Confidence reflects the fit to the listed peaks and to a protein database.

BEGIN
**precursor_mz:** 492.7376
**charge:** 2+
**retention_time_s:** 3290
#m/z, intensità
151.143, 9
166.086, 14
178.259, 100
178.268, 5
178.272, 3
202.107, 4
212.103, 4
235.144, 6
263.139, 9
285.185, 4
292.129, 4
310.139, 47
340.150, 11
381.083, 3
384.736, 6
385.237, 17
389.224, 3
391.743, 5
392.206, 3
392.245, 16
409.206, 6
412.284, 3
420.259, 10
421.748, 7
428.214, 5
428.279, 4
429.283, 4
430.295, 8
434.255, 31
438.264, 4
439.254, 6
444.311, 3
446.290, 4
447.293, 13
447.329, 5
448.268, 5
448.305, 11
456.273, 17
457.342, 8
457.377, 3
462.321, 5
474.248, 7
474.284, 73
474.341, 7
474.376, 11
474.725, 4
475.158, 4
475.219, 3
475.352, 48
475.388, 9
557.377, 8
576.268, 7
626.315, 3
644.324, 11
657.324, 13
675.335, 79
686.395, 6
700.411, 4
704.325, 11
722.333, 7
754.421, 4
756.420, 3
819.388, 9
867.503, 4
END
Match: YVPESVGSF (prob. 99%)
Mods: none | Chemical formula: C46H65N9O15 | Explained intensity: 28% | Bonds covered: 4 of 8 | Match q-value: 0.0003 | Organism: Homo sapiens | Order taken from the database: Y1-V2, P3-S5, G7-S8
Identified fragments: 166.086 y1, 310.139 y3, 409.206 y4, 722.333 y7, 263.139 b2, 576.268 b5, 675.335 b6, 819.388 b8, 292.129 y3-H2O, 704.325 y7-H2O, 657.324 b6-H2O, 235.144 a2

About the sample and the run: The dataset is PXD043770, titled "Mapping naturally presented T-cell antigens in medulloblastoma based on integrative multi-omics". This sample is of Homo sapiens origin. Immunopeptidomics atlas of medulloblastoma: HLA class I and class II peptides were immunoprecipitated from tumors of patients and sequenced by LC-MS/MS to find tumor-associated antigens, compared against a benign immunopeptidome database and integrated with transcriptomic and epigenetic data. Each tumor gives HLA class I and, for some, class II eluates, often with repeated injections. Recorded for this sample: material: brain tumor tissue; clinical group: medulloblastoma; extract: HLA class I immunoprecipitation (W6/32). The peptides went into the measurement without being digested by a protease. MS2 spectra: CID, acquired on Orbitrap Fusion Lumos.